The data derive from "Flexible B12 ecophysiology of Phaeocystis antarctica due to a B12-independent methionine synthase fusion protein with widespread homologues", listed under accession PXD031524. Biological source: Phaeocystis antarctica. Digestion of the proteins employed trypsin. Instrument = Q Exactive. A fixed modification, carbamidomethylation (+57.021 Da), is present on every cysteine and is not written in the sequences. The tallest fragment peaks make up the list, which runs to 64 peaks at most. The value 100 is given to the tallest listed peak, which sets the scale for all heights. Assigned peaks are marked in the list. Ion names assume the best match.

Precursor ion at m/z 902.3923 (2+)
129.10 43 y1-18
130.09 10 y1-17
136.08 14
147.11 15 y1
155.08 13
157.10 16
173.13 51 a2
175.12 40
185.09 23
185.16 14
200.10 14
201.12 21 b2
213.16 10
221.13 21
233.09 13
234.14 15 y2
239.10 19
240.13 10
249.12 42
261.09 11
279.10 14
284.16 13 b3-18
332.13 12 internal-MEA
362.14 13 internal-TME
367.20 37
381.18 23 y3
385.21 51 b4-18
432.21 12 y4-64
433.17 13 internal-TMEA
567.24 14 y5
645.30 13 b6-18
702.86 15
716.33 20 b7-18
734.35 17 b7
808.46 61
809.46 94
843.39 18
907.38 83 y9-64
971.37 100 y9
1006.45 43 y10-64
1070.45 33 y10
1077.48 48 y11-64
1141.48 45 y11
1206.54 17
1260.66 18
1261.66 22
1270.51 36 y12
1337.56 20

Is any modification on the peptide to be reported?
Yes - oxidation on M11 and oxidation on M15.

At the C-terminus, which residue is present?
Lysine, K.

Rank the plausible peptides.
SITTMEAVGEM[+15.9949]AADM[+15.9949]SK (99%)

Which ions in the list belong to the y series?
y1, y2, y3, y5, y9, y10, y11 and y12.

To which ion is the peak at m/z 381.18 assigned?
The annotation at m/z 381.18 is y3, which stands for the last 3 residues (MSK), charge 1+.

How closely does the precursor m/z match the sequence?
That is an error of -2.0 ppm, since the calculated m/z is 902.3941.